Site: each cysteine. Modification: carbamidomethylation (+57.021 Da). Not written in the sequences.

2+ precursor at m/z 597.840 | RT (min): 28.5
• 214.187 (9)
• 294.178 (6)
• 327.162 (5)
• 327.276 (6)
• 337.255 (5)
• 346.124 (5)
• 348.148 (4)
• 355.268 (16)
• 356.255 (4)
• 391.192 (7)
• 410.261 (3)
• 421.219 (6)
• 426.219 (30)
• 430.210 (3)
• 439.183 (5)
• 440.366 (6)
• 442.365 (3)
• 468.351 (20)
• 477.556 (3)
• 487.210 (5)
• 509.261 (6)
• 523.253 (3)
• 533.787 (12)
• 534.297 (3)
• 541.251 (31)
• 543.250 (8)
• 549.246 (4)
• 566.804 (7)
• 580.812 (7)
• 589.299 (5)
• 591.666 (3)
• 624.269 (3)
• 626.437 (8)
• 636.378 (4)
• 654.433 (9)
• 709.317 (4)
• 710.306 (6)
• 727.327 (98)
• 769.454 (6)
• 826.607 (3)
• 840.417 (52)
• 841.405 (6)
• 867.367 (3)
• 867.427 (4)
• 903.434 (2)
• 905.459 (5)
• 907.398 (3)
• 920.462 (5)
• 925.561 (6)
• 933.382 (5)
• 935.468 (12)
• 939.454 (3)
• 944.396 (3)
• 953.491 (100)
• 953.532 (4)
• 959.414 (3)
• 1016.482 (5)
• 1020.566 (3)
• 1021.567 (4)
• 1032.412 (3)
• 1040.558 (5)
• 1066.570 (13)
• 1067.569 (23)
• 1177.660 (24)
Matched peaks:
953.491  y7
727.327  y5
840.417  y6
541.251  y4
426.219  y3
468.351  b4
355.268  b3
1066.570  y8
935.468  y7-H2O
533.787  y8²⁺
654.433  b5
626.437  a5
710.306  y5-NH3
327.276  a3
769.454  b6
337.255  b3-H2O
709.317  y5-H2O
1020.566  b8
Candidates:
- KIIIWDHNR 99%
PTMs: none
Theoretical neutral mass: 1193.6669 Da
Matched intensity: 64%
Bonds covered: 7 of 8
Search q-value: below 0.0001
Observed mass: 1193.665 Da

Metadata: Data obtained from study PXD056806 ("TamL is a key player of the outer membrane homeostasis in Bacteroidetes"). The sample derives from Flavobacterium johnsoniae. The sample was digested using trypsin. Which instrument? timsTOF Pro.